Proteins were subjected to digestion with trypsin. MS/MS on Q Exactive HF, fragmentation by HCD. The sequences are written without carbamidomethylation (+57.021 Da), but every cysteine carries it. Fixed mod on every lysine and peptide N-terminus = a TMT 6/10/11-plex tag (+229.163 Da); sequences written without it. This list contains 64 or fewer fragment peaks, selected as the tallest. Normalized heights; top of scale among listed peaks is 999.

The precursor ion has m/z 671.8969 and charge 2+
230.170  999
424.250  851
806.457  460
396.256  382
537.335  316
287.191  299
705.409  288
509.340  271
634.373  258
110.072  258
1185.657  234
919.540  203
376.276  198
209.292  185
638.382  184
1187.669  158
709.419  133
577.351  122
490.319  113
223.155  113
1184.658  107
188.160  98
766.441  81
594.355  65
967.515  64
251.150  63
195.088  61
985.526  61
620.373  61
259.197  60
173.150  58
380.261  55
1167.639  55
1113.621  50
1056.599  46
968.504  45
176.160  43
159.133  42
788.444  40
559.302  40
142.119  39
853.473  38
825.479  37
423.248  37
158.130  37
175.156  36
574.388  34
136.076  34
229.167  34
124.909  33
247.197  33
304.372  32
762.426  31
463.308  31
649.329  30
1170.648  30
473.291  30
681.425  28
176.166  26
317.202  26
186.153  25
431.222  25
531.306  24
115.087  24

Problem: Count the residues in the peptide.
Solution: It contains 9 residues.

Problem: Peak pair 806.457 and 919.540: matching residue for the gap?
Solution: Gap 113.083: leucine or isoleucine (L/I), residue mass 113.084.

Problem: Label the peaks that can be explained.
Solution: 376.28 = y1+, 490.32 = y2+, 577.35 = y3+, 634.37 = y4+, 705.41 = y5+, 806.46 = y6+, 919.54 = y7+, 1056.60 = y8+, 287.19 = b1+, 424.25 = b2+, 537.34 = b3+, 638.38 = b4+, 709.42 = b5+, 766.44 = b6+, 853.47 = b7+, 967.52 = b8+, 473.29 = y2-NH3+, 788.44 = y6-H2O+, 620.37 = b4-H2O+, 259.20 = a1+, 396.26 = a2+, 509.34 = a3+, 681.43 = a5+, 825.48 = a7+, 223.16 = HI-CO internal, 251.15 = HI internal, 110.07 = imm H, 230.17 = intact tag

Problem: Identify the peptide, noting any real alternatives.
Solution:
  GHITAGSNK: confident

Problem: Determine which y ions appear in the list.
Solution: y1, y2, y3, y4, y5, y6, y7 and y8.